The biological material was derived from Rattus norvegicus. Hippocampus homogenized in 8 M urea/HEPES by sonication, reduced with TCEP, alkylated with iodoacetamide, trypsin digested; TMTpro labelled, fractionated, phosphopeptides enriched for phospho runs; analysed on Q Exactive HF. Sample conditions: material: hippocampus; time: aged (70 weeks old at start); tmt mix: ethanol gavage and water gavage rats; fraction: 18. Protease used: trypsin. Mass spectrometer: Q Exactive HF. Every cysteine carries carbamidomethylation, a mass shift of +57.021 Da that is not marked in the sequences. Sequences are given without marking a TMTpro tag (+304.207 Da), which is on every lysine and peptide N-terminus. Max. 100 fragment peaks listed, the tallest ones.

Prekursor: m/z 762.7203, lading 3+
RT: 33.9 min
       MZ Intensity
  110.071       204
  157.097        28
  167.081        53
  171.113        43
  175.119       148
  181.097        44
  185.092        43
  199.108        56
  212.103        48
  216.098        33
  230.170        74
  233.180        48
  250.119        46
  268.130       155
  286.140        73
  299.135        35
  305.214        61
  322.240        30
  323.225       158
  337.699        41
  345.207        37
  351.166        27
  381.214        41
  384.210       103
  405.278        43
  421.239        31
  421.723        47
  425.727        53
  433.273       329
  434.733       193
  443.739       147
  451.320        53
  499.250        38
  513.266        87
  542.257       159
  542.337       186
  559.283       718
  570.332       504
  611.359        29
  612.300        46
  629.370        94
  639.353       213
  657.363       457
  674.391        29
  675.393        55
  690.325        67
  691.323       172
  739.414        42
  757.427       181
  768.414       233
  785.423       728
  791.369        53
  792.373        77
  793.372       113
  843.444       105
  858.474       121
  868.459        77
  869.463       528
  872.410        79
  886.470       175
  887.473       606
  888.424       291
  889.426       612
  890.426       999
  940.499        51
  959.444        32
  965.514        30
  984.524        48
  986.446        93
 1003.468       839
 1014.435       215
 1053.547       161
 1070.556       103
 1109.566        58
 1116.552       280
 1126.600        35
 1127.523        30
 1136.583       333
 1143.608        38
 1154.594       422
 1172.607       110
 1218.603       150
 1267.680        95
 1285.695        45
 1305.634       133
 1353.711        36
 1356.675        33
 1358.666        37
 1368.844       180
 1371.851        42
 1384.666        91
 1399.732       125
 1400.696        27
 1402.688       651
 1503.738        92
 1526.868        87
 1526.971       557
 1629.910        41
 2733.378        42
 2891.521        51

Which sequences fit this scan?
- QHSQTPSTLNPTMPASER, almost certain

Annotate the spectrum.
110.071: Imm-H, 175.119: y_1, 268.130: internal-TPS-H2O, 286.140: internal-TPS, 305.214: whole tag, 384.210: b_4-H2O²⁺, 405.278: a_1, 433.273: b_1, 434.733: b_5-H2O²⁺, 443.739: b_5²⁺, 513.266: internal-PSTLN, 542.257: y_5-NH3, 542.337: a_2, 559.283: y_5, 570.332: b_2, 629.370: a_3, 639.353: b_3-H2O, 657.363: b_3, 690.325: y_6, 757.427: a_4, 785.423: b_4, 791.369: y_7, 858.474: a_5, 868.459: b_5-H2O, 886.470: b_5, 888.424: y_8, 965.514: b_6-H2O, 1070.556: b_7, 1400.696: y_13

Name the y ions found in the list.
y1, y5, y6, y7, y8 and y13.

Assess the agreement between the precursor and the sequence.
-0.2 ppm, based on a calculated m/z of 762.7204.

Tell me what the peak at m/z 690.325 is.
m/z 690.325 represents y_6, namely the last 6 residues (MPASER), charge 1+.

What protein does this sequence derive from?
Ras/Rap GTPase-activating protein SynGAP (Syngap1, Q9QUH6), residues 1136 to 1153.